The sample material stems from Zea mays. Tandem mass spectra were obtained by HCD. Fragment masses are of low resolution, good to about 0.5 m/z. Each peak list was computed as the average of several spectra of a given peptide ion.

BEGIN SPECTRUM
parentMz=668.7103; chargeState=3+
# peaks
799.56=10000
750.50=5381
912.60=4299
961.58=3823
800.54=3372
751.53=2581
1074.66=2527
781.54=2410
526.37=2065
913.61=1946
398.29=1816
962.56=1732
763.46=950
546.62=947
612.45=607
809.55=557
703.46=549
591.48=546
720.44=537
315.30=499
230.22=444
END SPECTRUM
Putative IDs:
1. EIFLHQPNLLELEAPIK - tentative
Ion assignments: y7+ = 799.56, b6-H2O+ = 750.50, y8+ = 912.60, b8-H2O+ = 961.58, y7+ 13C = 800.54, b9-H2O+ = 1074.66, y7-H2O+ = 781.54, y8+ 13C = 913.61, b8-H2O+ 13C = 962.56, b9++ = 546.62, a5+ = 612.45